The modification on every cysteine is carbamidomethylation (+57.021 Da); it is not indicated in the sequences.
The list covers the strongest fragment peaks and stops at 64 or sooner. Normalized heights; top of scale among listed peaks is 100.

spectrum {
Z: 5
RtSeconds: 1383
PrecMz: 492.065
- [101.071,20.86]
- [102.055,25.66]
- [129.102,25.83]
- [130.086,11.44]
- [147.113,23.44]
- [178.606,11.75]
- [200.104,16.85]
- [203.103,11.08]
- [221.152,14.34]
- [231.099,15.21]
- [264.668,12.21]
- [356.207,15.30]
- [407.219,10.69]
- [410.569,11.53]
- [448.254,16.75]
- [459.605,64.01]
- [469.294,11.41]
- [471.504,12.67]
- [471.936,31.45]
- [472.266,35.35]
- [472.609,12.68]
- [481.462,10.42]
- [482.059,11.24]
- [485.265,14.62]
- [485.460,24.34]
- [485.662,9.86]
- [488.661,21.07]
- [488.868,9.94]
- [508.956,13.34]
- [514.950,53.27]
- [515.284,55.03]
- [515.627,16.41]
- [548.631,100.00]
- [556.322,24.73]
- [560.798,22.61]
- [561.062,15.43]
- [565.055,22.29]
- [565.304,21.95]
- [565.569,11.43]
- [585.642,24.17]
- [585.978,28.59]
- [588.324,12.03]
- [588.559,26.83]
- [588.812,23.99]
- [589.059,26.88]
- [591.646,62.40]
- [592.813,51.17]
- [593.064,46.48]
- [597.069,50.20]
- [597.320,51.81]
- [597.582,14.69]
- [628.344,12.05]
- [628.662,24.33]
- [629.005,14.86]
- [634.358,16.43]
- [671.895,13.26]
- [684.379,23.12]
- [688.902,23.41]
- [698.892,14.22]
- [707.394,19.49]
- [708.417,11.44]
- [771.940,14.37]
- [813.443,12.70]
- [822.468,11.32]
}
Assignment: AQRLSQETEALGRSQGRLEAQK
How sure: very strong, 99%
Modifications: none
Chemical formula: C100H174N36O36
Monoisotopic mass: 2455.2891 Da
Source protein: Nucleobindin-1 (NUCB1, Q02818)
Protein positions: 365-386
Protein's organism: Homo sapiens
Order not fixed by the main ion series: A1-Q2, G12-R17, L18-Q21
Matched peaks: imm. Q = 101.071, imm. E = 102.055, y1-H2O = 129.102, y1-NH3 = 130.086, y1 = 147.113, b3^2 = 178.606, b2 = 200.104, b3 = 356.207, b7^2 = 407.219, y11^3 = 410.569, y12^3 = 448.254, b4 = 469.294, y13^3 = 471.936, p-NH3^5 = 488.661, y14^3 = 514.950, y14^3+i = 515.284, y15^3 = 548.631, b5 = 556.322, y5 = 588.324, y16^3 = 591.646, b6 = 684.379, y13-NH3^2 = 698.892, y13^2 = 707.394, y15-H2O^2 = 813.443

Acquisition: Sample: Homo sapiens. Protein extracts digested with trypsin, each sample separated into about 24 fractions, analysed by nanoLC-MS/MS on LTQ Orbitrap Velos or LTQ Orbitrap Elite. Peptides were generated by digestion with trypsin. Fragmentation mode: HCD.